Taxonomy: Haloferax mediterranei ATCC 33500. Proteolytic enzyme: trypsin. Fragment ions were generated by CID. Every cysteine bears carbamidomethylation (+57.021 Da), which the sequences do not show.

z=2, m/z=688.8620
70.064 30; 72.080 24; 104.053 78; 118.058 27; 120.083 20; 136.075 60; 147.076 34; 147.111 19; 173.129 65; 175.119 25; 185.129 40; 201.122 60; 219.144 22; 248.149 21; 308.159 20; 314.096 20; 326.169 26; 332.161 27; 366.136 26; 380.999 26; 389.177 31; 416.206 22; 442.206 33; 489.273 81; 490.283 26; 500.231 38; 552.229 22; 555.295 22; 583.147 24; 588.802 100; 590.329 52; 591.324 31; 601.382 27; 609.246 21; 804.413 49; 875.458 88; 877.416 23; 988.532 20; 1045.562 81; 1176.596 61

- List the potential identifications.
  SIMGLADVTGGSIR
P(correct): 99%
Other contenders: -

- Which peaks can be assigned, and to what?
  y1 = 175.119; y5 = 489.273; y6 = 590.329; y8 = 804.413; y9 = 875.458; y10 = 988.532; y11 = 1045.562; y12 = 1176.596; y12++ = 588.802; b2 = 201.122; b3 = 332.161; b4 = 389.177; b6-H2O = 555.295; a2 = 173.129; V immonium = 72.080; M immonium = 104.053

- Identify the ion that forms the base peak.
  That peak, m/z 588.802, is y12++: the last 12 residues (MGLADVTGGSIR), charge 2+.

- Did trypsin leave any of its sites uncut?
  It has none.

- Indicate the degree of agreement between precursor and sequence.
  Computed m/z 688.8638, giving -2.5 ppm error.